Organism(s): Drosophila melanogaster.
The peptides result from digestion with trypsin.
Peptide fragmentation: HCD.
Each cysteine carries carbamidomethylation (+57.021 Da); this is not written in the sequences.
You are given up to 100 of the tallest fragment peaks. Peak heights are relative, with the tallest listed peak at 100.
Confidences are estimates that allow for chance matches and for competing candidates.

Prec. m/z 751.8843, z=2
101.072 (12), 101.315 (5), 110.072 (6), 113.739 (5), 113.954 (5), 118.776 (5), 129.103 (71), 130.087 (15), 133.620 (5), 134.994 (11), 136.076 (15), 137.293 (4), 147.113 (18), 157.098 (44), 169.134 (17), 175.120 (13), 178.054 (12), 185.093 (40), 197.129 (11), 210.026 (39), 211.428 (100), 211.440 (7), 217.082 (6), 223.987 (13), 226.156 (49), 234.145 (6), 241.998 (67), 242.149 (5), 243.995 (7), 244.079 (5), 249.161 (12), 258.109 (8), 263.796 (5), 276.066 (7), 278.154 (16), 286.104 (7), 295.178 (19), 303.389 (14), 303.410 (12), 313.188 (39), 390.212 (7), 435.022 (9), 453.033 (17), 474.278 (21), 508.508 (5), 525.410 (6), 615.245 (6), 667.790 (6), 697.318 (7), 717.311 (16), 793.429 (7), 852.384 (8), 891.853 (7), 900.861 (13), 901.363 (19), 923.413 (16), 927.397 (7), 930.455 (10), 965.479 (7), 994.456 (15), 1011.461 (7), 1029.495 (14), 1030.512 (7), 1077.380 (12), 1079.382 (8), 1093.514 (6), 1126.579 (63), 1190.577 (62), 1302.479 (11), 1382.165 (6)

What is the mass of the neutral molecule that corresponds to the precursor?
Multiplying (m/z − 1.00728) by 2 gives a neutral mass of 1501.754 Da.

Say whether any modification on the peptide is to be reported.
Yes: oxidation on M10.

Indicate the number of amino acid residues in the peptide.
Residue count: 14.

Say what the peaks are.
147.113: y1 | 278.154: y2 | 474.278: y4 | 852.384: y7 | 923.413: y8 | 994.456: y9 | 1190.577: y11 | 185.093: b2 | 313.188: b3 | 1029.495: b10 | 129.103: y1-H2O | 130.087: y1-NH3 | 930.455: y9-CH4SO | 1126.579: y11-CH4SO | 295.178: b3-H2O | 157.098: a2 | 242.149: VAA internal

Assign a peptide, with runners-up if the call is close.
SPKPVAACAM[Oxidation]PVMK
Certainty: 99%

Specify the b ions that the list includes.
b2, b3 and b10.

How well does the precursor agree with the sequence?
The expected m/z is 751.8800, making the error +5.7 ppm.